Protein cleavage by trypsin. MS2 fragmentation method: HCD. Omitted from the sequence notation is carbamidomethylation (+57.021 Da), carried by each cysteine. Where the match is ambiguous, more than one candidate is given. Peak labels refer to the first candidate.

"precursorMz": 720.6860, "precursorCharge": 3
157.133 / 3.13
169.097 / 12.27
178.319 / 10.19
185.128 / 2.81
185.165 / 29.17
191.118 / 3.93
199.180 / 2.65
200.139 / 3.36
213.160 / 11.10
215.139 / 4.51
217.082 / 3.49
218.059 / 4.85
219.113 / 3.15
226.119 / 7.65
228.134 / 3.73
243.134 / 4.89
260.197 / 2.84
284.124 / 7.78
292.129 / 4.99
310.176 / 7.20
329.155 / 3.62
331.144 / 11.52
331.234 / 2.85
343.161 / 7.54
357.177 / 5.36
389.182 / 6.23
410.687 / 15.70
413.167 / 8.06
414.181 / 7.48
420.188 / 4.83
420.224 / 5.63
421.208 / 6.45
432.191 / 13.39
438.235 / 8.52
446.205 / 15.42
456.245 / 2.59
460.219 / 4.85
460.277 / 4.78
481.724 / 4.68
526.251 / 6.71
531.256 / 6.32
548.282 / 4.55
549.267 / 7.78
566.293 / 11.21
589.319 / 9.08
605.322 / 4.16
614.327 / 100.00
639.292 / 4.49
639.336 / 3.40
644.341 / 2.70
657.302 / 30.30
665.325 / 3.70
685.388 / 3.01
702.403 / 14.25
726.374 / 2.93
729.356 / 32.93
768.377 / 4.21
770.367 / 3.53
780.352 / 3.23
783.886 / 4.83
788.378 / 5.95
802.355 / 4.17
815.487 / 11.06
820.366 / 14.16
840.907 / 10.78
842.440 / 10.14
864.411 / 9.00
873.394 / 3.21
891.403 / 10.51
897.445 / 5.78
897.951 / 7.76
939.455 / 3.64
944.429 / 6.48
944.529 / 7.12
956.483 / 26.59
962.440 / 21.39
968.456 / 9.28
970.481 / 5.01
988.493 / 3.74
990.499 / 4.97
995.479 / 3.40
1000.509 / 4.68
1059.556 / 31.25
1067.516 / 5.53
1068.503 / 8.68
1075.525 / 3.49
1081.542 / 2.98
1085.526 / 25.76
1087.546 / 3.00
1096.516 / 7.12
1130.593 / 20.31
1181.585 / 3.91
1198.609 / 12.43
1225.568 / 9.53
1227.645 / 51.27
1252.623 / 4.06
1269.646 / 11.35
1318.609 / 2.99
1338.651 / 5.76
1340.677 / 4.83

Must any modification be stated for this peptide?
No reportable modification.

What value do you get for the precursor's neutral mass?
2159.036 Da. Working: subtract the proton mass 1.00728 from the m/z, then multiply by 3.

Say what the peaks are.
- 310.18: y2
- 438.24: y3
- 566.29: y4
- 729.36: y5
- 842.44: y6
- 956.48: y7
- 1085.53: y8
- 1198.61: y9
- 1269.65: y10
- 1340.68: y11
- 1000.51: y17 2+
- 218.06: b2
- 331.14: b3
- 432.19: b4
- 657.30: b6
- 820.37: b7
- 891.40: b8
- 962.44: b9
- 1075.53: b10
- 1318.61: b12
- 420.22: y3-H2O
- 421.21: y3-NH3
- 548.28: y4-H2O
- 549.27: y4-NH3
- 939.46: y7-NH3
- 1067.52: y8-H2O
- 1068.50: y8-NH3
- 1181.59: y9-NH3
- 1252.62: y10-NH3
- 414.18: b4-H2O
- 639.29: b6-H2O
- 802.36: b7-H2O
- 873.39: b8-H2O
- 944.43: b9-H2O
- 357.18: LEN internal
- 389.18: PQY internal
- 420.19: YQQ internal
- 460.22: PQYA internal
- 531.26: PQYAA internal
- 644.34: PQYAAL internal

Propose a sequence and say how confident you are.
  CGLTPQYAALENLYQQYK - 99%
Apparently also in the isolation window: IVPADELLEEALK (2+, m/z 720.41): b2 213.16, y2 260.20, y3 331.23, y4 460.28, y5 589.32, y6 702.40, y7 815.49, y8 944.53, y9 1059.56, y10 1130.59, y11 1227.65